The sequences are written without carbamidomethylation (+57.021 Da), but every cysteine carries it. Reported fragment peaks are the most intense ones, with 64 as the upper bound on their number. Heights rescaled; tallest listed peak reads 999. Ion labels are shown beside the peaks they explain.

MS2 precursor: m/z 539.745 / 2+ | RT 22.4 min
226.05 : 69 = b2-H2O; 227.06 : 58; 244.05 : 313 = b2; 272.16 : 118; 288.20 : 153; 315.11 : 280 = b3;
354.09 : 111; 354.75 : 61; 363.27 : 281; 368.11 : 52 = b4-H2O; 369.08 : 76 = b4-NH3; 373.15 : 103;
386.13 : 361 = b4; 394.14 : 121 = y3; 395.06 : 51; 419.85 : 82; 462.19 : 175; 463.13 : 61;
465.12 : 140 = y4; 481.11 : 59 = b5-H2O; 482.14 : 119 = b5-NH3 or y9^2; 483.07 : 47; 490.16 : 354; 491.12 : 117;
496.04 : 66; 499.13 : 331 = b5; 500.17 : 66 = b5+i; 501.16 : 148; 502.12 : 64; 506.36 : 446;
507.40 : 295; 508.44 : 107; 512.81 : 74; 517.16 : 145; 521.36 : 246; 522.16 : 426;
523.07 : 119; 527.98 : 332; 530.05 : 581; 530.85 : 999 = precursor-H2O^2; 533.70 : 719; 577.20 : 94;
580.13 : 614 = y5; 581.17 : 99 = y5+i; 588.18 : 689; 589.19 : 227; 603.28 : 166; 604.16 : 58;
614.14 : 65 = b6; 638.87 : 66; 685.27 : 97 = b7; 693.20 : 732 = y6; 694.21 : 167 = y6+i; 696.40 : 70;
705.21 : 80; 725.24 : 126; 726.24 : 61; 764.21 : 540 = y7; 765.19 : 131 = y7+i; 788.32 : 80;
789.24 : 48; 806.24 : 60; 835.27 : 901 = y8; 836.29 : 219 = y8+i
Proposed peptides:
#1 DQAAIDASCK | 99%
Molecular formula: C42H71N13O18S
Backbone bonds with an ion: 6 of 9
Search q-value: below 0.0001
Source protein: Glutathione S-transferase GstB (gstB, P0ACA7)
Location: 126-135
Species: Escherichia coli
Observed mass: 1077.475 Da
Order taken from the database: D1-Q2, S8-K10

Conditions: organism=Escherichia coli. Protein digestion was performed with trypsin. Ion dissociation was performed by CID. Fragment m/z values are accurate only to about 0.5.